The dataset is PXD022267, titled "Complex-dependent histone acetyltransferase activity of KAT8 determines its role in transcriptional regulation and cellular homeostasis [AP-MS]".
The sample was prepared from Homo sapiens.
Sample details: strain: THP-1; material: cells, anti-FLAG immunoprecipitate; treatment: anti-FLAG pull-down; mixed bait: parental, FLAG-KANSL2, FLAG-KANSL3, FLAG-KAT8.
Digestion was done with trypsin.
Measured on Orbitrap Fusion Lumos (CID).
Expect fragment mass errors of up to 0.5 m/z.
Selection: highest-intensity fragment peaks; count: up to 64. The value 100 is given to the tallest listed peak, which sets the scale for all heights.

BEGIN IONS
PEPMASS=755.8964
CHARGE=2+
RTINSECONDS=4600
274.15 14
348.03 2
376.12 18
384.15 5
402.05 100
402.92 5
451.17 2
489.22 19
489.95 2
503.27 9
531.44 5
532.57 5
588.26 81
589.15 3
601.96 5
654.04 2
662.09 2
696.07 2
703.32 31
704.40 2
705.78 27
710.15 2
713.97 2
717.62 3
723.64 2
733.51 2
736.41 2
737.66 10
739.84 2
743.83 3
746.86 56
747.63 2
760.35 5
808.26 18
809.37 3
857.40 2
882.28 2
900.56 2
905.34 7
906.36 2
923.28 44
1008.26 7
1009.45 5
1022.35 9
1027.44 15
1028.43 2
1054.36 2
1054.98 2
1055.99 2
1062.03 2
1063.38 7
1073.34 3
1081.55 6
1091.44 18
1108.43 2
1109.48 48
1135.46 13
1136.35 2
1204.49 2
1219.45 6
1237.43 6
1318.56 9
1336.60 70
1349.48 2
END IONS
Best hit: (tmtpro)-ALVDGPC(triox)TQVR
Confidence: 0.90
Modified residues: a TMTpro tag on the N-terminus and trioxidation on C7
Chemical formula: C56[13C]7H108N16[15N]2O22S
Calculated monoisotopic mass: 1509.7782 Da
Matched intensity: 83%
Backbone bonds with an ion: 10 of 10
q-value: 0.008
Protein match: Large ribosomal subunit protein eL14 (RPL14, P50914)
Protein positions: 36-46
Organism: Homo sapiens
Measured neutral mass: 1509.778 Da
Residues the ladder does not order: none
Assignments: 274.15 -> y2, 348.03 -> a1, 376.12 -> b1, 384.15 -> y3-H2O, 402.05 -> y3, 402.92 -> y3 iso1, 489.22 -> b2, 503.27 -> y4, 588.26 -> b3, 589.15 -> b3 iso1, 703.32 -> b4, 704.40 -> b4 iso1, 746.86 -> prec-H2O(2+), 760.35 -> b5, 808.26 -> y7, 809.37 -> y7 iso1, 857.40 -> b6, 905.34 -> y8-H2O, 906.36 -> y8-H2O iso1, 923.28 -> y8, 1008.26 -> b7, 1009.45 -> b7 iso1, 1022.35 -> y9, 1081.55 -> a8, 1091.44 -> b8-H2O, 1109.48 -> b8, 1135.46 -> y10, 1136.35 -> y10 iso1, 1219.45 -> b9-H2O, 1237.43 -> b9, 1318.56 -> b10-H2O, 1336.60 -> b10